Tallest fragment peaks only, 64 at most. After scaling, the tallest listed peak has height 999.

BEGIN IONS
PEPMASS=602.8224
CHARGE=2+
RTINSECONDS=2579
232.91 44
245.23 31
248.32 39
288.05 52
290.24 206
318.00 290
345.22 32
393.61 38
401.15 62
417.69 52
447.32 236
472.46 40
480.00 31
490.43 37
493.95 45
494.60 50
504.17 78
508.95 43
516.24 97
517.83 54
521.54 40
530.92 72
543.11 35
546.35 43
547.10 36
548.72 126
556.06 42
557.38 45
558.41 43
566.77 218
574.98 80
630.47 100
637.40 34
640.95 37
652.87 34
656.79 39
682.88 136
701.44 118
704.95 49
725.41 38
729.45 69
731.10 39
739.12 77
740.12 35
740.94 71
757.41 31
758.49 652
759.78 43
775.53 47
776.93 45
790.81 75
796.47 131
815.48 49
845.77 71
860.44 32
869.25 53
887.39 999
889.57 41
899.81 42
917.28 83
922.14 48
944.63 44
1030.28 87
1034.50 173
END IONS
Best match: [Carbamidomethyl]-IFEGANDILR, good, 85%
PTMs: carbamidomethylation on the N-terminus; Formula: C53H85N15O17; Cleavages seen: 9 of 9; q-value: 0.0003; Protein: Very long-chain specific acyl-CoA dehydrogenase, mitochondrial (Acadvl, P50544); Residues: 461-470; Taxon: Mus musculus; Measured neutral mass: 1203.630 Da; Stretches of unproven order: none
Interpreted peaks: y2 288.05, a2 290.24, b2 318.00, y3 401.15, b3 447.32, b4 504.17, y4 516.24, b5 574.98, y5 630.47, y6 701.44, y7 758.49, y8 887.39, b8 917.28, b9 1030.28, y9 1034.50

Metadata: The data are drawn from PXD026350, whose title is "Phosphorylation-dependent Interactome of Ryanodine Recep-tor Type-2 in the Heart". The sample is from Mus musculus. Experimental condition: material: heart ventricle lysate. Digestion enzyme: trypsin. Fragment spectra were generated by CID and measured on LTQ Orbitrap Discovery. Low-resolution MS/MS; allow 0.5 m/z on fragment masses.